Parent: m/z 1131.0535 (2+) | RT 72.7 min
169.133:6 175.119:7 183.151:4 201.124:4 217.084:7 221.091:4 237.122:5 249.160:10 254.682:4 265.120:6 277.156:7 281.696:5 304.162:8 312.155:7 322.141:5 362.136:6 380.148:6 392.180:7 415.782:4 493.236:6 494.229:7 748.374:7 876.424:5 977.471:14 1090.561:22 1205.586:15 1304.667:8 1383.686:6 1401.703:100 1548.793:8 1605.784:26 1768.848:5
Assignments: 175.119 y1 +R; 304.162 y2 +E; 748.374 y6; 876.424 y7 +Q; 977.471 y8 +T; 1090.561 y9 +L; 1205.586 y10 +D; 1304.667 y11 +V; 1401.703 y12 +P; 1548.793 y13 +F; 1605.784 y14 +G; 1768.848 y15 +Y; 277.156 b2 +LY; 392.180 b3 +D; 493.236 b4 +T; 1383.686 y12-H2O; 249.160 a2; 217.084 int(DT); 221.091 int(YG); 237.122 int(TY-CO); 265.120 int(TY); 312.155 int(PVD); 322.141 int(TYG); 362.136 int(YDT-H2O); 380.148 int(YDT)
Putative peptide: LYDTYGFPVDLTQLMAEER
How sure: 0.99
Theoretical neutral mass: 2260.0722 Da | Matched intensity: 90% | Bonds covered: 14 of 18 | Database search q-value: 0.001 | Observed mass: 2260.092 Da

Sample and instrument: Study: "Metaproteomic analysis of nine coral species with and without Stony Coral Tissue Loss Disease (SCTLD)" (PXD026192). Conditions of this sample: organism: Colpophyllia natans; material: coral nubbin (tissue with skeleton). Digestion protease: trypsin. Measurements were performed with Orbitrap Fusion Lumos as the instrument.